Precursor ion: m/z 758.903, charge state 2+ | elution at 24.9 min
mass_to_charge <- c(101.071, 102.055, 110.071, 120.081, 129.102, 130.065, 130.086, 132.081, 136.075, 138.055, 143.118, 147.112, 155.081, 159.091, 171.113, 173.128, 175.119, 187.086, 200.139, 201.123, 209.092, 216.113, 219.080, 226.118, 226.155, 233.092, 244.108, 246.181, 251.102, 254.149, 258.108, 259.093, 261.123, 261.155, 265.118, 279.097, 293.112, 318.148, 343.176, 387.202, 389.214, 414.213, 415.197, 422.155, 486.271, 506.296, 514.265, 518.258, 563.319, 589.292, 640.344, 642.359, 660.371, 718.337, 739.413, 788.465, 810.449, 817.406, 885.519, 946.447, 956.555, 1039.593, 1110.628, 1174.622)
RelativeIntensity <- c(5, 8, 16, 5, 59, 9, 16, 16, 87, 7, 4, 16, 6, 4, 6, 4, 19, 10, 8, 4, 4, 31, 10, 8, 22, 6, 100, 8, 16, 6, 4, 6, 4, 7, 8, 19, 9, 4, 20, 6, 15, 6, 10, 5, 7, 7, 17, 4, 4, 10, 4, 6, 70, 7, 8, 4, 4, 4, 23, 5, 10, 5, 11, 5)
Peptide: GWVAM[+15.9949]APKPGPYVK
Match confidence: 0.99
Elemental formula: C72H109N17O17S
Matched intensity: 67%
Source protein: Adenylyl cyclase-associated protein 1 (CAP1, Q01518)
Residues: 142-155
Precursor neutral mass: 1515.791 Da
Stretches of unproven order: G1-W2, P11-Y12
Peak identities: 147.112 is y1 | 246.181 is y2 | 506.296 is y4 | 563.319 is y5 | 660.371 is y6 | 788.465 is y7 | 885.519 is y8 | 956.555 is y9 | 1174.622 is y11 | 244.108 is b2 | 343.176 is b3 | 414.213 is b4 | 129.102 is y1-H2O | 130.086 is y1-NH3 | 1039.593 is y10-CH4SO | 1110.628 is y11-CH4SO | 216.113 is a2 | 143.118 is internal VA-CO | 155.081 is internal PG | 171.113 is internal VA | 219.080 is internal AM[+15.9949] | 226.155 is internal PK | 261.123 is internal PY | 318.148 is internal VAM[+15.9949] | 415.197 is internal PGPY | 514.265 is internal PGPYV | 640.344 is internal PKPGPY | 136.075 is imm(Y) | 159.091 is imm(W)

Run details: The sample was sourced from Homo sapiens. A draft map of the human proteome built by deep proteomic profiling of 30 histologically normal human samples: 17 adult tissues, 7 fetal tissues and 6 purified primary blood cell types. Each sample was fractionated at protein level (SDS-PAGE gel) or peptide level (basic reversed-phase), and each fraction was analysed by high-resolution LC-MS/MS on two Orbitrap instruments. Sample conditions: clinical group: histologically normal; time: adult; material: B cells; extract: basic reversed-phase peptide fractionation; method: basic reversed-phase fractionation, LTQ Orbitrap Velos; fraction: 02. Fragmentation = HCD.